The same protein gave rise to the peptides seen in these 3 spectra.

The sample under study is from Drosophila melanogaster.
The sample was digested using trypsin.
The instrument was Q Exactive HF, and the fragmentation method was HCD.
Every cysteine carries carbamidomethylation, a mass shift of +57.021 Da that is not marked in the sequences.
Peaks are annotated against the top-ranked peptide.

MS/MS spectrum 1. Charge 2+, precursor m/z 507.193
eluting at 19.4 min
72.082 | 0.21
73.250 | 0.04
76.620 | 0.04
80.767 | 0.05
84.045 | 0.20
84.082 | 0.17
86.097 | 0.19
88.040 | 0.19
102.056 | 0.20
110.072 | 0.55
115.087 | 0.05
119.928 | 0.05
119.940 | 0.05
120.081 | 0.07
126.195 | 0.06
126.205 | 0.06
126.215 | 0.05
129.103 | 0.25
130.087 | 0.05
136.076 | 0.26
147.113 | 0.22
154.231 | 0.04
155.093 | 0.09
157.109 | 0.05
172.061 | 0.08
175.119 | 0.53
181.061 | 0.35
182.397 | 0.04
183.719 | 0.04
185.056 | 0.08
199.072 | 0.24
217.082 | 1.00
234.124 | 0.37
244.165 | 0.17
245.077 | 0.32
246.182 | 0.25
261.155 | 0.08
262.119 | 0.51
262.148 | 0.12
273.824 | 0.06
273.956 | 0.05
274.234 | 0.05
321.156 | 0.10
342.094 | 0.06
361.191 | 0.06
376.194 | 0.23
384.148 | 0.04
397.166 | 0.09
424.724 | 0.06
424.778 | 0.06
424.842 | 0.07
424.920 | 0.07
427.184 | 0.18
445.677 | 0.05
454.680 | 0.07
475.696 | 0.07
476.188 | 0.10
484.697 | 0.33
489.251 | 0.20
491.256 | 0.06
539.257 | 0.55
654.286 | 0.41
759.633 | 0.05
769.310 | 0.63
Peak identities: 84.045 [immonium E-18], 88.040 [a1], 102.056 [immonium E], 136.076 [immonium Y], 157.109 [y1-18], 175.119 [y1], 217.082 [a2], 245.077 [b2], 262.148 [y2], 342.094 [b3-18], 376.194 [y3], 539.257 [y4], 654.286 [y5], 769.310 [y6]
Peptide call: DEDDYNSR
Certainty: 99%

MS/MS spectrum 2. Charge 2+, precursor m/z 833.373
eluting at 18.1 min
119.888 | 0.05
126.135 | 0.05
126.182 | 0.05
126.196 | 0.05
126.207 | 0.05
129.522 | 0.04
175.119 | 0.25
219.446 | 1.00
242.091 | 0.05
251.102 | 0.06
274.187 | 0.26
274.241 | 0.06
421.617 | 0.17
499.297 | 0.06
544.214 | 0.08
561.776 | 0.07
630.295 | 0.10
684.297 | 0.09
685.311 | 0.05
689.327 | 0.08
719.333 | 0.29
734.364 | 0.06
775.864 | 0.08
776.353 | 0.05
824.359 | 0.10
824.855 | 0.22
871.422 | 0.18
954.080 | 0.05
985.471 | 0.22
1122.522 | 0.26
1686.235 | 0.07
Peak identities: 175.119 [y1], 251.102 [a2], 274.187 [y2], 544.214 [b4], 561.776 [y9^2+], 630.295 [y10^2+], 685.311 [y11-18^2+], 734.364 [y6], 775.864 [y12^2+], 824.359 [precursor-18^2+], 824.855 [precursor-17^2+], 871.422 [y7], 985.471 [y8], 1122.522 [y9]
Peptide call: DYQHHNHTTEEVR
Certainty: 99%

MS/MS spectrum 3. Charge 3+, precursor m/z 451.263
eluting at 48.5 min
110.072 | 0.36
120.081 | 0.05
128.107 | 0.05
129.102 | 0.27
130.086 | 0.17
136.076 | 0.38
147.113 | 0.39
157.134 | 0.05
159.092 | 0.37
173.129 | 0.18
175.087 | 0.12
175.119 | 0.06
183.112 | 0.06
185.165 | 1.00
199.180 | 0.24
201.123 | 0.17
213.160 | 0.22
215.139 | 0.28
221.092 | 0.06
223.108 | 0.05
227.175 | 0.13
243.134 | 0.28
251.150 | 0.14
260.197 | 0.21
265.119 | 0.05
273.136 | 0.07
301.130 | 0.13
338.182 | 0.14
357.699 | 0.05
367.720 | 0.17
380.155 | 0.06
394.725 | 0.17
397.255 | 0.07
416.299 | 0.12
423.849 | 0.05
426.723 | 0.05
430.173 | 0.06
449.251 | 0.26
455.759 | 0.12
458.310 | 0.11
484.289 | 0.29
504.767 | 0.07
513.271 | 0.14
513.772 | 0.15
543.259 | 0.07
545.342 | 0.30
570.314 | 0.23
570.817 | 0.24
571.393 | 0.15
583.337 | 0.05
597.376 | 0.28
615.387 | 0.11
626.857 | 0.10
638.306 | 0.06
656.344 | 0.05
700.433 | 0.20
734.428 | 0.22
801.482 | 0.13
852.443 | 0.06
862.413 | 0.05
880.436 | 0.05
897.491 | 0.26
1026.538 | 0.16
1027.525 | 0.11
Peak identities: 110.072 [immonium H], 129.102 [y1-18], 130.086 [y1-17], 136.076 [immonium Y], 147.113 [y1], 173.129 [int LS-28], 183.112 [int LS-18], 185.165 [a2], 199.180 [int LL-28], 201.123 [int LS], 213.160 [b2], 215.139 [int LE-28], 227.175 [int LL], 243.134 [int LE], 251.150 [int HL], 260.197 [y2], 273.136 [int YH-28], 301.130 [int YH], 338.182 [int HLS], 367.720 [y6^2+], 397.255 [y3], 430.173 [int EYH], 449.251 [y7^2+], 484.289 [y4], 504.767 [y8-18^2+], 513.772 [y8^2+], 543.259 [int LEYH], 570.314 [y9^2+], 570.817 [y9^2+ isotope], 597.376 [y5], 626.857 [y10^2+], 734.428 [y6], 897.491 [y7], 1026.538 [y8]
Peptide call: VLLEYHLSHLK
Certainty: 99%

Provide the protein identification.
Fragile X messenger ribonucleoprotein 1 homolog (Fmr1, Q9NFU0).

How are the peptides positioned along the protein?
VLLEYHLSHLK (357-367), DEDDYNSR (452-459), DYQHHNHTTEEVR (514-526).

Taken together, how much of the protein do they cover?
5%, that is 32 of 684 residues.